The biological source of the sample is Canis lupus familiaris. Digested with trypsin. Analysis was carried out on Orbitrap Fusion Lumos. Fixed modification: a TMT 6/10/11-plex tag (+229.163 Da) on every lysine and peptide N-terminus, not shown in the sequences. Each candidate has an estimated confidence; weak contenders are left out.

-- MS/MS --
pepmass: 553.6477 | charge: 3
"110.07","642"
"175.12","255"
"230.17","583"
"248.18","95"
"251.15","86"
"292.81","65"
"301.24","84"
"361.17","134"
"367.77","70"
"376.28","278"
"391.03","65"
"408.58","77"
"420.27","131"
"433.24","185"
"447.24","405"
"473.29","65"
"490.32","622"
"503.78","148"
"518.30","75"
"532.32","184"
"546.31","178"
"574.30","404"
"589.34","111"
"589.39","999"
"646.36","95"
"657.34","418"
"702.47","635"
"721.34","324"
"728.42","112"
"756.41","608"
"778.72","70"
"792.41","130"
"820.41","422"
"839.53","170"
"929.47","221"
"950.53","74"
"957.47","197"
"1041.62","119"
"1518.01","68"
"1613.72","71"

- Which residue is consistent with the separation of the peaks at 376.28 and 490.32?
  That is a gap of 114.04, so it matches asparagine (N) (residue mass 114.04).

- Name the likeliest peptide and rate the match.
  {"SQEM[Oxidation]VHLVNK": "99%"}

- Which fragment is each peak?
  589.39 y3, 110.07 Imm-H, 702.47 y4, 490.32 y2, 756.41 b5-CH4SO, 230.17 intact tag, 820.41 b5, 657.34 b4-CH4SO, 574.30 b3, 721.34 b4, 376.28 y1, 929.47 a6, 957.47 b6, 532.32 p-CH4SO³⁺, 546.31 a3, 839.53 y5, 420.27 y5²⁺, 792.41 a5, 251.15 internal HL, 473.29 y2-NH3

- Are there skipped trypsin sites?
  Missed cleavages: none.

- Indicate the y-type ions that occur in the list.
  y1, y2, y3, y4 and y5.